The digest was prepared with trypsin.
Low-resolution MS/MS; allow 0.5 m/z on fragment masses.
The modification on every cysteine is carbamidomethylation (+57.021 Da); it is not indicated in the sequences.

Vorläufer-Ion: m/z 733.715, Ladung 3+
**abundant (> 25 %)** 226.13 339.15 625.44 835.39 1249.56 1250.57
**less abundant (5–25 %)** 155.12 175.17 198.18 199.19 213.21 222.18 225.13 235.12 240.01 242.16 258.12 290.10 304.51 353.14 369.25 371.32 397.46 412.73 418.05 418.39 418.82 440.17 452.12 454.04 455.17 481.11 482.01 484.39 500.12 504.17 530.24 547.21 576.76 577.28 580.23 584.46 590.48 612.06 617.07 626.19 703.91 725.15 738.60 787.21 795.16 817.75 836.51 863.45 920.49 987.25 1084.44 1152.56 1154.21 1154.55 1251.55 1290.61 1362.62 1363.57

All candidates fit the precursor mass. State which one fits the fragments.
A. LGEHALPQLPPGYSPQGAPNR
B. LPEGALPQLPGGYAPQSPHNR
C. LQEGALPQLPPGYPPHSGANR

Answer: C, LQEGALPQLPPGYPPHSGANR. b and y ions with a match: 3 for A, 8 for B and 16 for C.

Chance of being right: 0.99
Peak assignments: 175.17 -> y1 | 225.13 -> b2-NH3 | 242.16 -> b2 | 353.14 -> b3-H2O | 371.32 -> b3 | 418.39 -> y8++ | 455.17 -> y13+++ | 504.17 -> y5 | 530.24 -> y15+++ | 576.76 -> y11++ | 625.44 -> y12++ | 835.39 -> y8 | 836.51 -> y8 isotope | 920.49 -> b18++ | 1152.56 -> y11 | 1249.56 -> y12 | 1250.57 -> y12 isotope | 1362.62 -> y13